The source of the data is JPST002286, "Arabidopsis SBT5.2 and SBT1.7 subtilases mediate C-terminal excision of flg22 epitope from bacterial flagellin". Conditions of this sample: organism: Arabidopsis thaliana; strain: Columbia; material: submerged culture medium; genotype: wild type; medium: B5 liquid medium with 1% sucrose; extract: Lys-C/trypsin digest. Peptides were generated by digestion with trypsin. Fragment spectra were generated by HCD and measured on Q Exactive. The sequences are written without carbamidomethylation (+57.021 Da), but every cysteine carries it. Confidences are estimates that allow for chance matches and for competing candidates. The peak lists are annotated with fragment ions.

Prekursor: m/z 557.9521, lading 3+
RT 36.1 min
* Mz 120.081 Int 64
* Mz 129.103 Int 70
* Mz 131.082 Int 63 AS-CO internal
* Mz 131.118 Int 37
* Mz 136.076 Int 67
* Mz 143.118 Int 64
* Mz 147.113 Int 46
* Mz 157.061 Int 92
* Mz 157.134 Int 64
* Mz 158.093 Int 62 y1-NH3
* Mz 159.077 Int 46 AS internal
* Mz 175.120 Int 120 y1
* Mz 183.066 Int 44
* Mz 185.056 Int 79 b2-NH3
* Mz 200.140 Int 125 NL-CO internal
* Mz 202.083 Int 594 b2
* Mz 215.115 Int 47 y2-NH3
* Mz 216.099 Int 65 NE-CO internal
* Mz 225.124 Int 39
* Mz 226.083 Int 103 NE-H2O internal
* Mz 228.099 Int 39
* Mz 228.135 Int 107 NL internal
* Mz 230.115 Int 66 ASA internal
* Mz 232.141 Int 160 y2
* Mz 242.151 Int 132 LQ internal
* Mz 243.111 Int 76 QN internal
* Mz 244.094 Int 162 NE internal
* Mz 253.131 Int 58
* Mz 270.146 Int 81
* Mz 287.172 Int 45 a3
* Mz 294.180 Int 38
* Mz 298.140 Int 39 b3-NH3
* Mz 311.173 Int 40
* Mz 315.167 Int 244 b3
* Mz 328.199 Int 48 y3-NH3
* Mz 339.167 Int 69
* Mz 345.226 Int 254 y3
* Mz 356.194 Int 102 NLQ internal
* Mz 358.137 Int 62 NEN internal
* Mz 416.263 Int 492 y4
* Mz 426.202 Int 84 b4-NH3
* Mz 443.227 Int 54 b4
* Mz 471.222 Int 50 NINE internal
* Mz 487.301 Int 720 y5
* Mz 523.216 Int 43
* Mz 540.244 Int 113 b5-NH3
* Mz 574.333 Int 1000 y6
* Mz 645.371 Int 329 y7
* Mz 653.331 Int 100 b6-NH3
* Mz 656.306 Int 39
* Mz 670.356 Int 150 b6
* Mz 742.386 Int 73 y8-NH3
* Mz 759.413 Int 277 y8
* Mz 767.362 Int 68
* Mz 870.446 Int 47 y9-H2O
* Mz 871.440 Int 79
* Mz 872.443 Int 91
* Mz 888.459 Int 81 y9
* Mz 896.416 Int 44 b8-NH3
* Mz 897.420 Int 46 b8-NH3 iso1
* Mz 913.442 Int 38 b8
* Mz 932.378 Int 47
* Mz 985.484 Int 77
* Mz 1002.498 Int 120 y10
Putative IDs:
1. SNLQNINENASAALGR - 0.99
Modifications: none | Error: +0.5 ppm | Matched intensity: 83% | Bonds covered: 13 of 15 | Protein match: Flagellin (fliC, Q884Y7) | Specificity: one end was not made by the enzyme | Order taken from the database: S1-N2, N5-I6